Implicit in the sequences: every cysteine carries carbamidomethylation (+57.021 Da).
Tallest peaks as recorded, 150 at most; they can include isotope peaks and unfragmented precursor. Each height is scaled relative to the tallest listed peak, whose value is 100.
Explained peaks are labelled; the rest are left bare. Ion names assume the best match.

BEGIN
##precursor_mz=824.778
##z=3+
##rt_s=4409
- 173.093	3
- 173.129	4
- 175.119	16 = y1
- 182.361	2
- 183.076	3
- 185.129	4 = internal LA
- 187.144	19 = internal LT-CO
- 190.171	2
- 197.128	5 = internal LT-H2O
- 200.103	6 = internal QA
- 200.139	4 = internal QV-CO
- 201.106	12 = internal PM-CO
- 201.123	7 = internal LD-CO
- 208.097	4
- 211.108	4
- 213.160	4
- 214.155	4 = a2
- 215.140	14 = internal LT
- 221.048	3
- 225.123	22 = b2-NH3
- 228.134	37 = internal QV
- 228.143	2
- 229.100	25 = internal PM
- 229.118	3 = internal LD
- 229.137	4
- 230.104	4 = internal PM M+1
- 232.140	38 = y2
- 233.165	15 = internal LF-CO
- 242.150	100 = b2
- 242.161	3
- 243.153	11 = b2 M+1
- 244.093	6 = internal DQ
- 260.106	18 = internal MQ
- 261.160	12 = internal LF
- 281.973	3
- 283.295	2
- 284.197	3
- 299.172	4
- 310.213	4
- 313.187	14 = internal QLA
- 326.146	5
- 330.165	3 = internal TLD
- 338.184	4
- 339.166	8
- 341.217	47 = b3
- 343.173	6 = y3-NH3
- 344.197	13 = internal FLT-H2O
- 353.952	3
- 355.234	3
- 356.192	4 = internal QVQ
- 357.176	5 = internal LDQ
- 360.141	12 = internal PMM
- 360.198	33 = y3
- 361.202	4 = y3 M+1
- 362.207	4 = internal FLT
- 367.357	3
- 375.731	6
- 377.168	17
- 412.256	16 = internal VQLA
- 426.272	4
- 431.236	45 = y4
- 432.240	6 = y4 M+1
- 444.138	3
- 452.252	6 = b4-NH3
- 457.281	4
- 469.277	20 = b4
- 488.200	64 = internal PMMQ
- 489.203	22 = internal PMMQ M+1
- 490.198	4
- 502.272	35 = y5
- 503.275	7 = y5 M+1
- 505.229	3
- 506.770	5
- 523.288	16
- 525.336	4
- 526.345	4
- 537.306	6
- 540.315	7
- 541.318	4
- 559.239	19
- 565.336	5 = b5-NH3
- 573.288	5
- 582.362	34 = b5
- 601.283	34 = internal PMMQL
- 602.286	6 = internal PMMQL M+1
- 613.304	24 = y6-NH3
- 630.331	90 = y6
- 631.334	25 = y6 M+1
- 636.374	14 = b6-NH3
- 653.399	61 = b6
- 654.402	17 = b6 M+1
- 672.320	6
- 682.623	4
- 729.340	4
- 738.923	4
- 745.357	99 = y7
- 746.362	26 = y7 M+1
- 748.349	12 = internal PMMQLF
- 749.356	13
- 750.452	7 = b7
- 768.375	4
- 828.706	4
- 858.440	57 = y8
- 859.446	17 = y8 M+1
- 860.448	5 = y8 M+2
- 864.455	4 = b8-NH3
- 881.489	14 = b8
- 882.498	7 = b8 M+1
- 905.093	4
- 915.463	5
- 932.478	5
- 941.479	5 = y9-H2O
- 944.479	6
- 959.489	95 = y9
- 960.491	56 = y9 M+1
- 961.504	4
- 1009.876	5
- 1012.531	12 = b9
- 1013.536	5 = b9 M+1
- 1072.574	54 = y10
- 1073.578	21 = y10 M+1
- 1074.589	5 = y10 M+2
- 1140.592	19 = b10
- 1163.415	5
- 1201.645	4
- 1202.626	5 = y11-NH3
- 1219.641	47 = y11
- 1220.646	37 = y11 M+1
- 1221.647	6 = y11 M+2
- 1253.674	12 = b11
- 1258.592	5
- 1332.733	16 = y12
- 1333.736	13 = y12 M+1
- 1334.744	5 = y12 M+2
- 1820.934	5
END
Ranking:
* LQVQLAPMMQLFLTLDQAAQGR (99%)
Mods: none
Theoretical neutral mass: 2471.3029 Da
Share of listed intensity explained: 86%
Backbone bonds with an ion: 20 of 21
Residues whose order the peaks leave open: L1-Q2

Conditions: Peptides were produced with trypsin as the protease. Mass spectrometer Q Exactive, fragmentation HCD.